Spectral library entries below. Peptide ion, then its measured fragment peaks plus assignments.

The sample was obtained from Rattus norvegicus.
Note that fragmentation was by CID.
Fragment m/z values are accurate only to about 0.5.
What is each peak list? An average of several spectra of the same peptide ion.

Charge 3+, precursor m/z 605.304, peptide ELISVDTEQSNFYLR
288.3 <1043> <y2>
338.1 <1188>
362.0 <1450>
394.1 <1878>
431.2 <2993>
440.2 <945>
451.3 <3054> <y3>
464.3 <1639> <y7^2>
477.3 <868>
491.0 <1233>
499.4 <955>
506.2 <2778>
524.2 <2849>
526.2 <925>
528.9 <2932> <y8^2>
531.2 <1160>
533.4 <881>
542.3 <1335> <b5>
552.0 <981> <b10^2>
560.3 <867>
561.3 <1108>
569.2 <1047>
570.1 <929>
578.2 <2322>
579.2 <1290>
584.1 <1095>
586.6 <2448>
587.4 <6884>
588.2 <3144>
589.0 <990>
590.6 <1847>
592.7 <2496>
593.5 <9999>
594.3 <1180>
595.6 <2832>
596.5 <2062>
598.4 <1946> <y4>
627.8 <2968>
628.1 <3967>
636.8 <8393> <y10^2>
660.8 <1044>
673.4 <1025>
677.5 <960>
682.4 <2170> <b12^2>
686.3 <2651> <y11^2>
712.4 <2055> <y5>
720.1 <1371>
721.0 <3664> <y12-H2O^2>
722.1 <1042>
729.9 <6821> <y12^2>
747.2 <1081>
761.4 <1422>
763.7 <1322>
777.3 <868>
782.1 <1643>
786.3 <1722>
788.9 <1008>
797.5 <1084>
799.4 <2697> <y6>
820.4 <1467> <b14^2>
849.8 <2259>
850.5 <1534>
927.5 <1184> <y7>
998.5 <1882>
Conf.: 0.99

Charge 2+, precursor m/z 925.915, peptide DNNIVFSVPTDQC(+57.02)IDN
457.2 <305> <b4>
521.2 <149> <y4>
539.3 <242> <b5-NH3>
556.2 <726> <b5>
557.3 <144> <b5 iso1>
625.1 <161>
649.4 <157>
669.3 <139>
686.3 <239> <b6-NH3>
703.3 <637> <b6>
704.3 <140> <b6 iso1>
724.2 <297>
756.5 <231>
757.6 <148>
773.4 <182>
790.4 <358> <b7>
800.4 <180>
811.3 <199>
830.3 <310>
853.5 <144>
854.3 <580>
855.4 <454>
859.8 <166>
871.3 <2140> <b8-H2O>
872.4 <2314> <b8-NH3>
873.4 <610> <b8-NH3 iso1>
876.2 <148>
884.5 <160>
885.3 <156>
886.1 <178>
889.4 <5639> <b8>
890.4 <1549> <b8 iso1>
891.4 <199>
892.5 <138>
893.1 <200>
894.1 <470>
901.5 <171>
902.5 <367>
903.2 <502>
904.0 <202>
906.4 <400>
907.1 <696>
908.4 <416>
909.0 <214>
909.5 <209>
912.4 <297>
944.4 <172>
945.4 <267> <y8-NH3>
960.6 <174>
962.4 <9999> <y8>
963.4 <2717> <y8 iso1>
964.4 <541>
1061.4 <713> <y9>
1062.5 <199> <y9 iso1>
1148.4 <1230> <y10>
1149.4 <445> <y10 iso1>
1202.5 <161> <b11>
1295.5 <1904> <y11>
1296.5 <807> <y11 iso1>
1330.5 <144>
1394.6 <758> <y12>
1395.6 <340> <y12 iso1>
1603.6 <235>
1604.7 <198>
Conf.: 0.99